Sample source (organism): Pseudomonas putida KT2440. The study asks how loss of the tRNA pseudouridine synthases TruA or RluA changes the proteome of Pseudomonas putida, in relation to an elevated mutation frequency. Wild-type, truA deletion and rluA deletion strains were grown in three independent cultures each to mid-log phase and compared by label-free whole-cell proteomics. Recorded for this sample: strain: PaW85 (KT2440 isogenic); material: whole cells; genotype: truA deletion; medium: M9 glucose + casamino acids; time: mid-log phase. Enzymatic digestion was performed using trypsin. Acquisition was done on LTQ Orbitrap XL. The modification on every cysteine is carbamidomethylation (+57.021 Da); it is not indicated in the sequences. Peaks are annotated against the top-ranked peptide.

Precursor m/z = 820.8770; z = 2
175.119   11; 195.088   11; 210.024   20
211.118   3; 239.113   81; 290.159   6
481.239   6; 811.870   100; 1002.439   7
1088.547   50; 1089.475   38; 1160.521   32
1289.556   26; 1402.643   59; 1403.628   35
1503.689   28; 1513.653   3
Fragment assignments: parent-H2O(2+) 811.870 | b2 239.113 | y12 1402.643 | y9 1089.475 | y10 1160.521 | y13 1503.689 | y11 1289.556 | y1 175.119 | y8 1002.439 | b4 481.239 | a2 211.118
Leading candidate: HTLEASCAYYAAQR
ID confidence: very strong, 99%
Precursor mass error: -1.1 ppm; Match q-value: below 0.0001; Observed mass: 1639.739 Da